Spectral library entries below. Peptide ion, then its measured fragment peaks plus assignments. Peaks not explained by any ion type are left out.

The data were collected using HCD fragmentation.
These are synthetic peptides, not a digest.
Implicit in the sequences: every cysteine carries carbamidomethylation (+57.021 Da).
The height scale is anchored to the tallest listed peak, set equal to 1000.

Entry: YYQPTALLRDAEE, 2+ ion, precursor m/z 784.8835
101.071; 19 "imm Q" | 130.050; 13 "y(1)-H2O" | 136.076; 41 "imm Y" | 148.061; 36 "y(1)" |
259.092; 48 "y(2)-H2O" | 277.103; 43 "y(2)" | 292.130; 48 "internal YQ" | 299.139; 202 "a(2)" |
327.134; 251 "b(2)" | 427.198; 31 "a(3)" | 455.193; 561 "b(3)" | 463.167; 16 "y(4)" |
557.791; 109 "y(10) 2+" | 612.815; 217 "y(11)-H2O 2+" | 619.268; 96 "y(5)" | 621.820; 288 "y(11) 2+" |
646.836; 18 "b(11) 2+" | 653.293; 13 "b(5)" | 702.352; 13 "b(12)-H2O 2+" | 702.850; 17 "b(12)-NH3 2+" |
703.350; 36 "y(12) 2+" | 706.321; 13 "b(6)-H2O" | 711.357; 175 "b(12) 2+" | 724.331; 38 "b(6)" |
732.353; 98 "y(6)" | 775.885; 108 "prec-H2O 2+" | 837.413; 37 "b(7)" | 845.438; 81 "y(7)" |
916.476; 40 "y(8)" | 950.503; 41 "b(8)" | 1017.521; 32 "y(9)" | 1096.568; 25 "y(10)-H2O" |
1106.602; 15 "b(9)" | 1114.575; 1000 "y(10)" | 1225.605; 20 "y(11)-NH3" | 1242.634; 85 "y(11)" |
1292.666; 36 "b(11)"
Reliability: 99%

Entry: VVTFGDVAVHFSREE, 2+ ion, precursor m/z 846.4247
171.149; 169 "a(2)" | 199.144; 245 "b(2)" | 282.182; 95 "b(3)-H2O" | 300.192; 191 "b(3)" |
421.172; 63 "internal TFGD" | 429.250; 70 "b(4)-H2O" | 433.205; 71 "y(3)" | 520.237; 249 "y(4)" |
601.299; 62 "b(6)-H2O" | 619.311; 146 "b(6)" | 667.306; 276 "y(5)" | 696.830; 249 "y(12) 2+" |
700.365; 64 "b(7)-H2O" | 708.374; 88 "b(13) 2+" | 708.875; 128 "b(13) 2+ iso1" | 718.382; 78 "b(7)" |
747.355; 1000 "y(13) 2+" | 771.398; 77 "b(8)-H2O" | 772.894; 119 "b(14) 2+" | 773.399; 126 "b(14) 2+ iso1" |
789.416; 143 "b(8)" | 796.891; 145 "y(14) 2+" | 804.364; 647 "y(6)" | 837.417; 299 "prec-H2O 2+" |
837.920; 453 "prec-H2O 2+ iso1" | 903.430; 228 "y(7)" | 974.469; 326 "y(8)" | 1025.539; 142 "b(10)" |
1073.535; 180 "y(9)" | 1172.617; 84 "b(11)" | 1188.566; 112 "y(10)" | 1228.555; 63 "y(11)-NH3" |
1229.556; 90 "y(11)-NH3 iso1" | 1245.584; 262 "y(11)" | 1392.649; 112 "y(12)" | 1493.703; 208 "y(13)"
Reliability: 99%

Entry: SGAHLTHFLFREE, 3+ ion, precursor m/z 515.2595
120.081; 278 "imm F" | 145.060; 88 "b(2)" | 148.060; 267 "y(1)" | 343.670; 84 "b(7)-H2O 2+" |
352.677; 810 "b(7) 2+" | 420.717; 407 "y(6) 2+" | 426.212; 1000 "b(8) 2+" | 433.205; 87 "y(3)" |
443.564; 397 "y(10) 3+" | 466.241; 156 "b(5)" | 467.242; 251 "y(11) 3+" | 482.755; 461 "b(9) 2+" |
486.251; 310 "y(12) 3+" | 489.246; 145 "y(7) 2+" | 509.260; 673 "prec-H2O 3+" | 539.772; 174 "y(8) 2+" |
567.289; 78 "b(6)" | 580.273; 741 "y(4)" | 596.311; 310 "y(9) 2+" | 664.837; 277 "y(10) 2+" |
665.341; 378 "y(10) 2+ iso1" | 693.356; 845 "y(5)" | 700.359; 134 "y(11) 2+" | 704.350; 451 "b(7)" |
728.870; 80 "y(12) 2+" | 840.423; 409 "y(6)"
Reliability: 99%